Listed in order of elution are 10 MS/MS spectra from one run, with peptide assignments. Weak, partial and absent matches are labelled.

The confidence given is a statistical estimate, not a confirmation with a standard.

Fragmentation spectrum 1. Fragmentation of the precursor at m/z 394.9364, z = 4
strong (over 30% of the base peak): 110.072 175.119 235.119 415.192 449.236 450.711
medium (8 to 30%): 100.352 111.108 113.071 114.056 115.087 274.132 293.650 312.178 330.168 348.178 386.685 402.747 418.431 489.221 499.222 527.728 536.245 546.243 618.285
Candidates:
- HPGGRGN(deam)AGGEHHHR, highly likely, 85%
Modifications: deamidation on N7 | Elemental formula: C63H93N29O20 | Mass error: +0.8 ppm | Cleavages seen: 8 of 14
Ion assignments:
- 175.119: y(1) +R
- 312.178: y(2) +H
- 449.236: y(3) +H
- 293.650: y(4)++ +H
- 386.685: y(6)++ +GE
- 415.192: y(7)++ +G
- 450.711: y(8)++ +A
- 235.119: b(2) +HP
- 499.222: y(9)-H2O++
- 527.728: y(10)-H2O++
- 274.132: b(3)-H2O
- 110.072: imm(H)

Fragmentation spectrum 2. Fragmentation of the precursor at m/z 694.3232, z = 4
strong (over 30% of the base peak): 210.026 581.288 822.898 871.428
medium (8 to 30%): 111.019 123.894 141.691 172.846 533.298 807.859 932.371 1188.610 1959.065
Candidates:
- TPTEN(deam)GTTETPPEETPEKATEEKEK, about even, 60%
Ion assignments:
- 533.298: y(4)
- 1188.610: y(10)
- 822.898: y(14)++
- 871.428: y(15)++ +P
- 581.288: y(15)+++
- 932.371: b(9)

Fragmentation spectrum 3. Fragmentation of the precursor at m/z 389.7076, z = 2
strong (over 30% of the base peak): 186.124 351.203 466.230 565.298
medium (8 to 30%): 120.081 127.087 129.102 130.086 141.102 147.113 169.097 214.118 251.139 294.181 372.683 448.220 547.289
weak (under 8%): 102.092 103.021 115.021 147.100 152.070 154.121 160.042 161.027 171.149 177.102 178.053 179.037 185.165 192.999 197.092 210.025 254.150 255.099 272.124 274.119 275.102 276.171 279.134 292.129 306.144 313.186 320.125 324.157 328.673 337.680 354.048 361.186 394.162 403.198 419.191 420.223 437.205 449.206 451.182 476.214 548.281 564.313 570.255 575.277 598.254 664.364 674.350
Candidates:
- NVVN(deam)GFK, almost certain, 99%
Modifications: deamidation on N4 | Elemental formula: C35H55N9O11 | Mass error: -1.9 ppm | Cleavages seen: 6 of 6
Ion assignments:
- 147.113: y(1) +K
- 294.181: y(2) +F
- 351.203: y(3) +G
- 466.230: y(4) +N(deam)
- 565.298: y(5) +V
- 664.364: y(6) +V
- 214.118: b(2) +NV
- 313.186: b(3) +V
- 129.102: y(1)-H2O
- 130.086: y(1)-NH3
- 276.171: y(2)-H2O
- 448.220: y(4)-H2O
- 449.206: y(4)-NH3
- 197.092: b(2)-NH3
- 186.124: a(2)
- 272.124: internal VN(deam)G
- 320.125: internal N(deam)GF
- 419.191: internal VN(deam)GF
- 120.081: imm(F)

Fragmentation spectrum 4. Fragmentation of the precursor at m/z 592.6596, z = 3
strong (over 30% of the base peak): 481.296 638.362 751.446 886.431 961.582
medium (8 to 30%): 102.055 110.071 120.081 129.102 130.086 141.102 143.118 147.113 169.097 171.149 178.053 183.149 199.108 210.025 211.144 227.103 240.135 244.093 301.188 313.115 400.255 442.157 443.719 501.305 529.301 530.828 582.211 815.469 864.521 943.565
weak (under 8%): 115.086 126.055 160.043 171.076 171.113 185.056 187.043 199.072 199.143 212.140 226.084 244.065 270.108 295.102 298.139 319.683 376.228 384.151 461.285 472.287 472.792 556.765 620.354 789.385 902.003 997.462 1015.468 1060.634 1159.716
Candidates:
- ESN(deam)ERVVPIIHTGPVK, more likely than not, 65%
- ESNERVVPIIHTGPVK isolated at M+1, less likely, 25%
The extra dalton could be deamidation or an isotope peak.
Ion assignments (top candidate):
- 147.113: y(1) +K
- 400.255: y(4) +GPV
- 501.305: y(5) +T
- 638.362: y(6) +H
- 319.683: y(6)++
- 751.446: y(7) +I
- 376.228: y(7)++
- 864.521: y(8) +I
- 961.582: y(9) +P
- 481.296: y(9)++
- 530.828: y(10)++ +V
- 1159.716: y(11) +V
- 129.102: y(1)-H2O
- 130.086: y(1)-NH3
- 620.354: y(6)-H2O
- 943.565: y(9)-H2O
- 472.287: y(9)-H2O++
- 199.072: b(2)-H2O
- 102.055: a(1)
- 171.149: internal VV-CO
- 183.149: internal PI-CO
- 199.143: internal VV
- 211.144: internal PI
- 461.285: internal PIIH
- 110.071: imm(H)
- 472.792: y(9)-H2O++ isotope

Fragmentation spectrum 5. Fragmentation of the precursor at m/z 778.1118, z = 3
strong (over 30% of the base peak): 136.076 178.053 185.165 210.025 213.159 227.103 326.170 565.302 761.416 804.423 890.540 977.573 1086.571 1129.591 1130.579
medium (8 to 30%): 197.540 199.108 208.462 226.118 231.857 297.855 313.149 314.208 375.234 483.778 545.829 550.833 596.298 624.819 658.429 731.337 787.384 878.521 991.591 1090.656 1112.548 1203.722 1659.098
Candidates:
- VLTPQKPVNLLPEVPSQ(deam)TSRK, about even, 40%
Ion assignments:
- 804.423: y(7)
- 1129.591: y(10) +PEV
- 565.302: y(10)++
- 213.159: b(2) +VL
- 314.208: b(3) +T
- 977.573: b(9)
- 1090.656: b(10) +L
- 545.829: b(10)++
- 1203.722: b(11) +L
- 787.384: y(7)-NH3
- 1112.548: y(10)-NH3
- 185.165: a(2)
- 199.108: internal TP
- 226.118: internal PQ
- 227.103: internal PE
- 326.170: internal PEV

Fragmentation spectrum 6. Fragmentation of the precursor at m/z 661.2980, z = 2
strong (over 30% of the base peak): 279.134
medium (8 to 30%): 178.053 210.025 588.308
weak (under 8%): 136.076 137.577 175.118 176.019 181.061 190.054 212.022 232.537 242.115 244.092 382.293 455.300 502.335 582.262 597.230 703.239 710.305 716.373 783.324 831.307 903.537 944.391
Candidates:
- SEGGEDQQLVPY, more likely than not, 65%
Ion assignments:
- 279.134: y(2) +PY
- 703.239: b(7)
- 831.307: b(8) +Q
- 944.391: b(9) +L
- 244.092: internal DQ
- 136.076: imm(Y)

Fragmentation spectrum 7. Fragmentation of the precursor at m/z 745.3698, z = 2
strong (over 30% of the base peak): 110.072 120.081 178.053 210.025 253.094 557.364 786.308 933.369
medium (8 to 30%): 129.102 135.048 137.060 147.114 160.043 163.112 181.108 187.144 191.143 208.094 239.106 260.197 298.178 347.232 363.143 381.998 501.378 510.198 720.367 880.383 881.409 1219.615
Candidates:
- HN(deam)QEFEFPLSLK, almost certain, 98%
Modifications: deamidation on N2 | Elemental formula: C69H100N16O21 | Mass error: +0.1 ppm | Cleavages seen: 7 of 11
Ion assignments:
- 147.114: y(1) +K
- 260.197: y(2) +L
- 347.232: y(3) +S
- 557.364: y(5) +PL
- 253.094: b(2) +HN(deam)
- 510.198: b(4) +QE
- 786.308: b(6) +FE
- 933.369: b(7) +F
- 129.102: y(1)-H2O
- 1219.615: y(10)-H2O
- 363.143: b(3)-H2O
- 298.178: internal PLS
- 110.072: imm(H)
- 120.081: imm(F)

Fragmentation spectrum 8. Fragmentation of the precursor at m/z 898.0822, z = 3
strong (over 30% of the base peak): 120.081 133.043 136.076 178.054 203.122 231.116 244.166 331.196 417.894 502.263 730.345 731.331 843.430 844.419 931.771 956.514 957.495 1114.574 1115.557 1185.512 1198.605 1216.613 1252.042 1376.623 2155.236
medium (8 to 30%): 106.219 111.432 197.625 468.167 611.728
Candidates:
- MVFTSSADGGSYIC(cam)TGTLLNN(deam)GNSPK, more likely than not, 80%
- MVFTSSADGGSYIC(cam)TGTLLN(deam)NGNSPK, less likely, 5%
The peaks do not settle the modification site.
Ion assignments (top candidate):
- 244.166: y(2) +PK
- 331.196: y(3) +S
- 502.263: y(5) +GN
- 731.331: y(7) +NN(deam)
- 844.419: y(8) +L
- 957.495: y(9) +L
- 1115.557: y(11) +GT
- 1216.613: y(12) +T
- 1376.623: y(13) +C(cam)
- 231.116: b(2) +MV
- 1198.605: y(12)-H2O
- 203.122: a(2)
- 120.081: imm(F)
- 133.043: imm(C(cam))
- 136.076: imm(Y)

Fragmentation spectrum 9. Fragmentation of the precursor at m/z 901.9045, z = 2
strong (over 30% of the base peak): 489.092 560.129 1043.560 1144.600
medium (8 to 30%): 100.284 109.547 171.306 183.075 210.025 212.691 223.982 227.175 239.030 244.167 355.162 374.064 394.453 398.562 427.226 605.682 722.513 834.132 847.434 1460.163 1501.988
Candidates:
- C(pyrocam)DDDAVTPVTEEEVLK, about even, 40%
Ion assignments:
- 847.434: y(7)
- 1043.560: y(9) +PV
- 1144.600: y(10) +T
- 374.064: b(3) +C(pyrocam)DD
- 489.092: b(4) +D
- 560.129: b(5) +A

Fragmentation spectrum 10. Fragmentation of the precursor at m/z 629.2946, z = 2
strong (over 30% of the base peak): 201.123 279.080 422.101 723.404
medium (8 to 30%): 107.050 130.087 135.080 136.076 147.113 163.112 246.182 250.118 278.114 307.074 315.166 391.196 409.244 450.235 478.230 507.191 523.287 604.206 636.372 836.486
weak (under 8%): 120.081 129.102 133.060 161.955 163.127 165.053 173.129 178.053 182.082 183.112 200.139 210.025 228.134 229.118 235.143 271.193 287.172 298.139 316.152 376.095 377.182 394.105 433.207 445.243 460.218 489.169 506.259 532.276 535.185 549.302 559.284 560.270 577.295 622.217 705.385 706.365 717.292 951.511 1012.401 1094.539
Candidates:
- C(pyrocam)YDISLNYVK, more likely than not, 75%
Ion assignments:
- 147.113: y(1) +K
- 246.182: y(2) +V
- 409.244: y(3) +Y
- 523.287: y(4) +N
- 636.372: y(5) +L
- 723.404: y(6) +S
- 836.486: y(7) +I
- 951.511: y(8) +D
- 307.074: b(2) +C(pyrocam)Y
- 422.101: b(3) +D
- 535.185: b(4) +I
- 622.217: b(5) +S
- 1012.401: b(8) +LNY
- 129.102: y(1)-H2O
- 130.087: y(1)-NH3
- 506.259: y(4)-NH3
- 705.385: y(6)-H2O
- 604.206: b(5)-H2O
- 717.292: b(6)-H2O
- 279.080: a(2)
- 394.105: a(3)
- 507.191: a(4)
- 173.129: internal IS-CO
- 183.112: internal IS-H2O
- 200.139: internal LN-CO
- 201.123: internal IS
- 228.134: internal LN
- 229.118: internal DI
- 250.118: internal NY-CO
- 278.114: internal NY
- 298.139: internal DIS-H2O
- 315.166: internal SLN
- 316.152: internal DIS
- 377.182: internal NYV
- 391.196: internal LNY
- 478.230: internal SLNY
- 136.076: imm(Y)

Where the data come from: Digestion of the proteins employed trypsin. Instrument = Q Exactive; fragmentation = HCD.